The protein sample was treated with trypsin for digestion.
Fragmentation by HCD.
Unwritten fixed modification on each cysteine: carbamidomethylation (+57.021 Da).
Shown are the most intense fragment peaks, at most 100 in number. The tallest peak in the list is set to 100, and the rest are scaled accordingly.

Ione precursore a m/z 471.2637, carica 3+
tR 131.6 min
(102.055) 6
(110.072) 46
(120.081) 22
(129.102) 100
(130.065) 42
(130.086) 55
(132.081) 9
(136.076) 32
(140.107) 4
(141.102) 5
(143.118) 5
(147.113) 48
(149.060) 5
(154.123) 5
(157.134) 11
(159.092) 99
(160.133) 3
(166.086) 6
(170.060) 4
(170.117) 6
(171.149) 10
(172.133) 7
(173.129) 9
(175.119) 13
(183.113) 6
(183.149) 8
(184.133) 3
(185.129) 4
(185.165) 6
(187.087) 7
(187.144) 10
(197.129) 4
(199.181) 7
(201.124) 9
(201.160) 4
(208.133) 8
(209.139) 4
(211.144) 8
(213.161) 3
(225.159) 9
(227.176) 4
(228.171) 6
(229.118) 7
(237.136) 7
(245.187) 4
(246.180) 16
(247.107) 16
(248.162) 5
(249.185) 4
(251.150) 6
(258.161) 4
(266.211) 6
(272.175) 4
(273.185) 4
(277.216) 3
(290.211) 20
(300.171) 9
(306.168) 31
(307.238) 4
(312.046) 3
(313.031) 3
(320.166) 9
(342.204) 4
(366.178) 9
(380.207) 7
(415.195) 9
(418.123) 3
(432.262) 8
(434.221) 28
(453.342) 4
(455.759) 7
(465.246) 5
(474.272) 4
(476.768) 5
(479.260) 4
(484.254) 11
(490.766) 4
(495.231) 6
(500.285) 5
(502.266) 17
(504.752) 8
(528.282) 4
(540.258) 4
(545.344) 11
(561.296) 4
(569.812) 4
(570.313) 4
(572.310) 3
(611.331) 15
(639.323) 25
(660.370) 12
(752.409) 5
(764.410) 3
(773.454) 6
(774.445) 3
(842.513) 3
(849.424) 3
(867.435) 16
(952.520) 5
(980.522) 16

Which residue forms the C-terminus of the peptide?
K = lysine.

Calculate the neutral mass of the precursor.
From (m/z − 1.00728) × 3 we get 1410.769 Da.

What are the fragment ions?
- 110.072: immonium H
- 129.102: y1-H2O
- 130.086: y1-NH3
- 136.076: immonium Y
- 147.113: y1
- 159.092: immonium W
- 201.124: internal LD-CO
- 209.139: internal VH-CO
- 228.171: y2-H2O
- 229.118: internal LD
- 237.136: internal VH
- 246.180: y2
- 247.107: a2
- 251.150: internal HL
- 272.175: internal LW-CO
- 300.171: internal LW
- 320.166: b5++
- 342.204: internal LDL
- 366.178: internal HLD
- 415.195: internal DLW
- 432.262: y3
- 434.221: b7++
- 455.759: y7++
- 465.246: internal VHLD
- 474.272: a4
- 479.260: internal HLDL
- 484.254: b4-H2O
- 490.766: b8++
- 502.266: b4
- 528.282: internal LDLW
- 545.344: y4
- 611.331: a5
- 639.323: b5
- 660.370: y5
- 752.409: b6
- 773.454: y6
- 849.424: b7-H2O
- 867.435: b7
- 952.520: a8
- 980.522: b8

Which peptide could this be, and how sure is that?
- [Gln->pyro-Glu]-QYKVHLDLWVK: 99%